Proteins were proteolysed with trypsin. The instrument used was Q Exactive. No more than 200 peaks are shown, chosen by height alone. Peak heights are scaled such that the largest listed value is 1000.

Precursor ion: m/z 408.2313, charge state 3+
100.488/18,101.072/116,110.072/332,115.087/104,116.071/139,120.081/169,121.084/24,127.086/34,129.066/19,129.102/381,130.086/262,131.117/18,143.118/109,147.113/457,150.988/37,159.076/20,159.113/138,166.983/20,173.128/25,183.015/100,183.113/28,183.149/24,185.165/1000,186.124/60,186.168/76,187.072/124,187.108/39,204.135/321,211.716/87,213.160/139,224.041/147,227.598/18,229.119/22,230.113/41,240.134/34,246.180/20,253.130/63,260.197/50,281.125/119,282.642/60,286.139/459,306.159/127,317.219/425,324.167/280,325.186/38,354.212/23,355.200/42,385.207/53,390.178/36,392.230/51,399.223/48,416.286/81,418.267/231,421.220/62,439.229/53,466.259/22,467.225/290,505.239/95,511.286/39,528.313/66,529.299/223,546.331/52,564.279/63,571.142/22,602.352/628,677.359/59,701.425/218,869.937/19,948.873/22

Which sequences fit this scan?
SVHE[Methyl]PLQTGIK
Confidence in the match: 0.90

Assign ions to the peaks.
| m/z | ion |
|---|---|
| 101.07 | imm(Q) |
| 110.07 | imm(H) |
| 129.10 | y1-H2O |
| 130.09 | y1-NH3 |
| 147.11 | y1 |
| 159.11 | y3++ |
| 187.11 | b2 |
| 260.20 | y2 |
| 282.64 | b5++ |
| 306.16 | b3-H2O |
| 317.22 | y3 |
| 324.17 | b3 |
| 418.27 | y4 |
| 439.23 | a4 |
| 467.23 | b4 |
| 528.31 | y5-H2O |
| 529.30 | y5-NH3 |
| 564.28 | b5 |
| 677.36 | b6 |

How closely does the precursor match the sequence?
A theoretical m/z of 408.2312 puts the error at +0.3 ppm.